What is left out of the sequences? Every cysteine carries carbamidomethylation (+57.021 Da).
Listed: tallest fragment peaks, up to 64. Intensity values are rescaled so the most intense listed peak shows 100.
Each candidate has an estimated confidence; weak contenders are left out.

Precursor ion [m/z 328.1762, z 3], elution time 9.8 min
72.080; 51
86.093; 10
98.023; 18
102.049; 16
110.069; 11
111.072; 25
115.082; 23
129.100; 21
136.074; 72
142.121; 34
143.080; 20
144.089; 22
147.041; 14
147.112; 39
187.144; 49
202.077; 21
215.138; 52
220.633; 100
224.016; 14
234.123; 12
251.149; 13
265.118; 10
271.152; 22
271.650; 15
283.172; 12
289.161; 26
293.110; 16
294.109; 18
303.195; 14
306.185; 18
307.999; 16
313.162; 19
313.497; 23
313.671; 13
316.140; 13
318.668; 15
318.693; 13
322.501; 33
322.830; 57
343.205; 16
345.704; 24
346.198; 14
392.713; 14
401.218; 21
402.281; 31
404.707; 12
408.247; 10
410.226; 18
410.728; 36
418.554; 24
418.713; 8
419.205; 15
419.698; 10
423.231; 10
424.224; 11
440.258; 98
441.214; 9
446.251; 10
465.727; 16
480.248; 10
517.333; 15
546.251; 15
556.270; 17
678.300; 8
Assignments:
72.080: Imm-V
86.093: Imm-L/I
110.069: Imm-H
115.082: y2-NH3++
136.074: Imm-Y
147.112: y1+
220.633: y4++
265.118: a2+
289.161: y5++
293.110: b2+
303.195: y3+
322.501: parent-NH3+++
345.704: y6++
401.218: y7-H2O++
410.226: y7++
423.231: y4-NH3+
440.258: y4+
Call: YELHHGVK 0.98
Mods: none; Calculated monoisotopic mass: 981.5032 Da; Share of listed intensity explained: 39%; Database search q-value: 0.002; Protein: Chaperone protein (L484_013650, W9QX74)

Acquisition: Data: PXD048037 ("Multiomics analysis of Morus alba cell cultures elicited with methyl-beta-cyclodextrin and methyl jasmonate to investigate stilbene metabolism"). The analysed material came from Morus alba. The proteins underwent trypsin digestion. Acquisition details: instrument 6550 iFunnel Q-TOF LC/MS, fragmentation CID.